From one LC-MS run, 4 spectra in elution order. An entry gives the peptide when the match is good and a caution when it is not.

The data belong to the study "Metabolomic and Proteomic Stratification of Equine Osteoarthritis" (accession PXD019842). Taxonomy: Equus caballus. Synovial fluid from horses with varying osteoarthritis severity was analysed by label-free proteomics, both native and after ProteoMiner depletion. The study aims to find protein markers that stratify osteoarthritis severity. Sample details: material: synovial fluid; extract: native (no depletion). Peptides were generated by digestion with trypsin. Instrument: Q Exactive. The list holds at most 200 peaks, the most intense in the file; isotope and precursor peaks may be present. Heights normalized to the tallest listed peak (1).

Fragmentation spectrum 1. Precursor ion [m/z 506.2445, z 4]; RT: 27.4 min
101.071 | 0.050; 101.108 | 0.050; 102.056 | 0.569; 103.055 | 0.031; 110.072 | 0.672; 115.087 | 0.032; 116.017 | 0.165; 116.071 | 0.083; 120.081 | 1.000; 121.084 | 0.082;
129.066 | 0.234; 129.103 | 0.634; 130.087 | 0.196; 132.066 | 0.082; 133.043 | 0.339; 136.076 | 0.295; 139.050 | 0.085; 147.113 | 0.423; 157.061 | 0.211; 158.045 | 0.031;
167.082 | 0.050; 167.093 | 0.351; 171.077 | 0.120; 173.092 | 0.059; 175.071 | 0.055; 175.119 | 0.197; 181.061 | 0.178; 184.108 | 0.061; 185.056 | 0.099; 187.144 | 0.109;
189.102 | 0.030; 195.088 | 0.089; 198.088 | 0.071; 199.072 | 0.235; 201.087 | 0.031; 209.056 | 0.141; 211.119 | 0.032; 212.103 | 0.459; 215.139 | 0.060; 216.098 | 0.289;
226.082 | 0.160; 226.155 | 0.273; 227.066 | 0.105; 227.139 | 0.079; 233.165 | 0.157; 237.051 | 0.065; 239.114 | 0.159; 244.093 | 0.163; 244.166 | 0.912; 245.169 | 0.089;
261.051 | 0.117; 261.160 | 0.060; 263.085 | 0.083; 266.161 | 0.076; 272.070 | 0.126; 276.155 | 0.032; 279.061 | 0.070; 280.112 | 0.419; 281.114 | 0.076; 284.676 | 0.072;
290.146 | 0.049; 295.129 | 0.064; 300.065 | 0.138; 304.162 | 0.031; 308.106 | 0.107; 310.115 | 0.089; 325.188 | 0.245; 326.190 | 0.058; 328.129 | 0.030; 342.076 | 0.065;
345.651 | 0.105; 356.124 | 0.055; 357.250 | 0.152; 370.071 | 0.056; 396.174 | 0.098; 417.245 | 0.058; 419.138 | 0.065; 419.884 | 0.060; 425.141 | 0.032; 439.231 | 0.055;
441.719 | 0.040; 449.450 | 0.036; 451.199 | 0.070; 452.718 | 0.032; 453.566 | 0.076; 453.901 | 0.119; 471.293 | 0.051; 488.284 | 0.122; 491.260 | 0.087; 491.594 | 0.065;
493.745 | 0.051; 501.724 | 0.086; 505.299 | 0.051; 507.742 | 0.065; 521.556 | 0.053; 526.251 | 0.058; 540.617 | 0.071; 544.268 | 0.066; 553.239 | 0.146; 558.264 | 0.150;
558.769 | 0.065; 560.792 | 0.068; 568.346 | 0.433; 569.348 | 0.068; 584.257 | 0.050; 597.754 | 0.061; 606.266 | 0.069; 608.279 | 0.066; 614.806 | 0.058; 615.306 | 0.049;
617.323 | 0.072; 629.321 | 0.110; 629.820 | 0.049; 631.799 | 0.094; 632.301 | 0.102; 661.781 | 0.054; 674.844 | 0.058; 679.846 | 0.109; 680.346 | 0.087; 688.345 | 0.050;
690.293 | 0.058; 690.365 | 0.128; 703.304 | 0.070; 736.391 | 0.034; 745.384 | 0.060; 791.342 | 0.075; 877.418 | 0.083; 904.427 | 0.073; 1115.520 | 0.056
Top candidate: NEC(cam)FLTHKDDH(cam)PNLPK, tentative; alternatively NEC(cam)FLTHKDD(cam)HPNLPK, speculative
Same sequence; the site is what is uncertain.
Peak assignments (best match):
y1: 147.113
y2: 244.166
y3: 357.250
y4: 471.293
y5: 568.346
y5^2: 284.676
y7^2: 439.231
y9^2: 560.792
y10^2: 629.321
y10^3: 419.884
y11^2: 679.846
y11^3: 453.566
y12^2: 736.391
y12^3: 491.260
b2: 244.093
y1-H2O: 129.103
y1-NH3: 130.087
y2-H2O: 226.155
y2-NH3: 227.139
b2-H2O: 226.082
b2-NH3: 227.066
a2: 216.098
PNL internal: 325.188
DDH(cam) internal: 425.141
KDDH(cam) internal: 553.239
immonium K: 101.108
immonium E: 102.056
immonium H: 110.072
immonium F: 120.081
immonium C(cam): 133.043
immonium F isotope: 121.084
y2 isotope: 245.169
PNL internal isotope: 326.190
y11^3 isotope: 453.901
y12^3 isotope: 491.594
y5 isotope: 569.348
y10^2 isotope: 629.820
y11^2 isotope: 680.346

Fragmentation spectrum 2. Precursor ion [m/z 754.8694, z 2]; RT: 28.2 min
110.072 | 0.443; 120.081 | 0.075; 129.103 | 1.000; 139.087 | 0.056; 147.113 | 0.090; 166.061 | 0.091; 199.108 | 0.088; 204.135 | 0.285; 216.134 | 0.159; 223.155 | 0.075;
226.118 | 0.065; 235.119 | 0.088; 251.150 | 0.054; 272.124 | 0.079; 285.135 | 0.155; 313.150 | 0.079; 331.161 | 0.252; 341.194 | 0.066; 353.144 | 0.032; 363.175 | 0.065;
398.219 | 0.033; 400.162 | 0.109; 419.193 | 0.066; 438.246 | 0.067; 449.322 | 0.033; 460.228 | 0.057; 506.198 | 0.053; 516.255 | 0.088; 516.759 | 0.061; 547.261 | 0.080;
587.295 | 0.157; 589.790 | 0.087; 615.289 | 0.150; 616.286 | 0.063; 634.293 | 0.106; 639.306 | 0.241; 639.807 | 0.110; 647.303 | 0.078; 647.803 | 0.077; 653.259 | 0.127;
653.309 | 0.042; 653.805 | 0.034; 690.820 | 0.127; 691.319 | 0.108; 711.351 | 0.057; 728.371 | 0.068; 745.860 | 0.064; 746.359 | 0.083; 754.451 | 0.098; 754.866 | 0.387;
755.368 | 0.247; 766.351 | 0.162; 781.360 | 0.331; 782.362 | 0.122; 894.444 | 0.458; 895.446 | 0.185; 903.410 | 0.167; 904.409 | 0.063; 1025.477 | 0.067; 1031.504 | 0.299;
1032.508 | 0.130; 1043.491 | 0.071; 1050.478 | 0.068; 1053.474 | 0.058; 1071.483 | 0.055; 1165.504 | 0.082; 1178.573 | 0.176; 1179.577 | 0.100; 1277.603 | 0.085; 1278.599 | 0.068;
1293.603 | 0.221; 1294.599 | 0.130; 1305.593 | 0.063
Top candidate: no reliable match

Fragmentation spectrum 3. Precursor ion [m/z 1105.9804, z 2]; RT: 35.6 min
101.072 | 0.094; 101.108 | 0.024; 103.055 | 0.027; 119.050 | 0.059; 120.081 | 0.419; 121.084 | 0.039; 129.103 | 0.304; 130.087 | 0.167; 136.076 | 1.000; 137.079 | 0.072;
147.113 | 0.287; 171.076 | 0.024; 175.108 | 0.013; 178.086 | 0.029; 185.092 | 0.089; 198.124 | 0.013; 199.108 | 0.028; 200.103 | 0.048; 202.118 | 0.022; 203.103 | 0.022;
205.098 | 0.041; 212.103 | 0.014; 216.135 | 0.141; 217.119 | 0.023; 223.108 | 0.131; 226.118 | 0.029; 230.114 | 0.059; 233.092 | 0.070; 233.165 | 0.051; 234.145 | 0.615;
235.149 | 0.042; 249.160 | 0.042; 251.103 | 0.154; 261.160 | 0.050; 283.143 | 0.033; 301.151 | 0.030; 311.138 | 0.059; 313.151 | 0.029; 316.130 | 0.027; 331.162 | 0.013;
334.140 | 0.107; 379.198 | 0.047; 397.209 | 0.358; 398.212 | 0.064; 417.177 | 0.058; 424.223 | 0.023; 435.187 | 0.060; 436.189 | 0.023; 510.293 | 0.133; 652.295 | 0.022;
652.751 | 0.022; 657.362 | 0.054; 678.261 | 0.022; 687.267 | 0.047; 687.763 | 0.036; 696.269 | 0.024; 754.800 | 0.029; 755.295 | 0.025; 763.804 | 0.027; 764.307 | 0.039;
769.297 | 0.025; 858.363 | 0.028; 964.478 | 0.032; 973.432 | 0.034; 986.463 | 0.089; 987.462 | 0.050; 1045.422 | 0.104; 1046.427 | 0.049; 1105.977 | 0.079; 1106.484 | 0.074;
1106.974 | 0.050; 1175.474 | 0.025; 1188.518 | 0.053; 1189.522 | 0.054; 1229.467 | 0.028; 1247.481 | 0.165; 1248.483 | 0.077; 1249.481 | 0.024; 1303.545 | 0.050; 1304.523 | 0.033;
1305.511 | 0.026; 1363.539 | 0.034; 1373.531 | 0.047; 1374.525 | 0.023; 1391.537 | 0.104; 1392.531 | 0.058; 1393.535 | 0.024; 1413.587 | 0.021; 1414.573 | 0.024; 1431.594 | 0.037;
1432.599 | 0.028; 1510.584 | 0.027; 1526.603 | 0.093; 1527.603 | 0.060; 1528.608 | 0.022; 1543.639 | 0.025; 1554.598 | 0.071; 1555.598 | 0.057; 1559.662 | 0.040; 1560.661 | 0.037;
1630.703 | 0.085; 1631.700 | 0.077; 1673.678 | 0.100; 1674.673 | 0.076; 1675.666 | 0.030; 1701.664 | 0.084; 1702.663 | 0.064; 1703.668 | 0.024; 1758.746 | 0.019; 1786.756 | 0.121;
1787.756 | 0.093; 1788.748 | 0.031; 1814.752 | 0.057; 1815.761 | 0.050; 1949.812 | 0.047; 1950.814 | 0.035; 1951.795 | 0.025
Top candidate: YSTTQAQQDSDGSYFLYSK and a sodium ion in place of a proton (+21.982 Da), position not fixed by the fragments, good
Peak assignments:
y1: 147.113
y2: 234.145
y3: 397.209
y4: 510.293
y5: 657.362
y8: 964.478
y10: 1188.518
y11: 1303.545
y12: 1431.594
y13: 1559.662
y14: 1630.703
y15: 1758.746
b2: 251.103
b6: 652.295
b11: 1247.481
b13: 1391.537
b14: 1554.598
b15: 1701.664
b16: 1814.752
y1-H2O: 129.103
y1-NH3: 130.087
y2-H2O: 216.135
y2-NH3: 217.119
y3-H2O: 379.198
y12-H2O: 1413.587
y12-NH3: 1414.573
b2-H2O: 233.092
b3-H2O: 334.140
b4-H2O: 435.187
b11-H2O: 1229.467
b13-H2O: 1373.531
a2: 223.108
a13: 1363.539
a14: 1526.603
a15: 1673.678
a16: 1786.756
precursor^2: 1105.977
TT-CO internal: 175.108
TT-H2O internal: 185.092
QA internal: 200.103
TQ-CO internal: 202.118
TT internal: 203.103
TQ-H2O internal: 212.103
TQ internal: 230.114
FL-CO internal: 233.165
FL internal: 261.160
YF-CO internal: 283.143
TQA internal: 301.151
YF internal: 311.138
TTQ-H2O internal: 313.151
TTQ internal: 331.162
YFL internal: 424.223
immonium Q: 101.072
immonium K: 101.108
immonium F: 120.081
immonium Y: 136.076
immonium F isotope: 121.084
immonium Y isotope: 137.079
y2 isotope: 235.149
y3 isotope: 398.212
b4-H2O isotope: 436.189
precursor^2 isotope: 1106.484
y10 isotope: 1189.522
b11 isotope: 1248.483
b11 2nd isotope: 1249.481
b13-H2O isotope: 1374.525
b13 isotope: 1392.531
b13 2nd isotope: 1393.535
y12 isotope: 1432.599
a14 isotope: 1527.603
a14 2nd isotope: 1528.608
b14 isotope: 1555.598
y13 isotope: 1560.661
y14 isotope: 1631.700
a15 isotope: 1674.673
a15 2nd isotope: 1675.666
b15 isotope: 1702.663
b15 2nd isotope: 1703.668
a16 isotope: 1787.756
a16 2nd isotope: 1788.748
b16 isotope: 1815.761

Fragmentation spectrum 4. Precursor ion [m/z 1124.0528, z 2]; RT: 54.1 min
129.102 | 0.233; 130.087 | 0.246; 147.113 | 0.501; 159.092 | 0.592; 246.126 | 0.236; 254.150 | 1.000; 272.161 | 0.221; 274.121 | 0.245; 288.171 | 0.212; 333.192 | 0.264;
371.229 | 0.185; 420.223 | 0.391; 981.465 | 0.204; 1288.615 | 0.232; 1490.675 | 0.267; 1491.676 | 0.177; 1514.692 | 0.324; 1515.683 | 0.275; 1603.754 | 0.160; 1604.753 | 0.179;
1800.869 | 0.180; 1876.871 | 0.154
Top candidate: ATVVC(cam)LISDFSPSDLTVSWK + a sodium ion in place of a proton (+21.982 Da) (site open), tentative
Peak assignments:
y1: 147.113
y2: 333.192
y3: 420.223
y11: 1288.615
y13: 1490.675
y14: 1603.754
y16: 1876.871
b3: 272.161
b4: 371.229
b14: 1514.692
y1-H2O: 129.102
y1-NH3: 130.087
b3-H2O: 254.150
C(cam)L-CO internal: 246.126
C(cam)L internal: 274.121
immonium W: 159.092
y13 isotope: 1491.676
b14 isotope: 1515.683
y14 isotope: 1604.753